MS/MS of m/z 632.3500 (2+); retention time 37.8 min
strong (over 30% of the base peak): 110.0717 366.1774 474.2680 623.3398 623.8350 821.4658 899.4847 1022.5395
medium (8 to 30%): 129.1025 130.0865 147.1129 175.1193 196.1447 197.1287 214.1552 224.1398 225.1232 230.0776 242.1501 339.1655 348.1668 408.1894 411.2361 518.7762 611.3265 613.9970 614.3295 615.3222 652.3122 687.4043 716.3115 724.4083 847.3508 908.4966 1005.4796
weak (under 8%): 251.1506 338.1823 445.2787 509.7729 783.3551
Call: QLNSPLHGLER
Assignment confidence: 0.90
PTMs: none
Formula: C54H90N18O17
Matched intensity: 56%
Cleavages seen: 7 of 10
Neutral mass: 1262.685 Da
Order not fixed by the main ion series: Q1-L2, G8-E10
Peak annotations:
- y1 +R, 175.1193
- y4 +GLE, 474.2680
- y5 +H, 611.3265
- y6 +L, 724.4083
- y7 +P, 821.4658
- y7(2+), 411.2361
- y8 +S, 908.4966
- y9 +N, 1022.5395
- b2 +QL, 242.1501
- b2-H2O, 224.1398
- b2-NH3, 225.1232
- b3-H2O, 338.1823
- b3-NH3, 339.1655
- a2, 214.1552
- precursor-H2O(2+), 623.3398
- precursor-NH3(2+), 623.8350
- internal LH, 251.1506
- imm. H, 110.0717

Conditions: The material is from Homo sapiens. Proteolytic enzyme: trypsin. Fragmentation: HCD.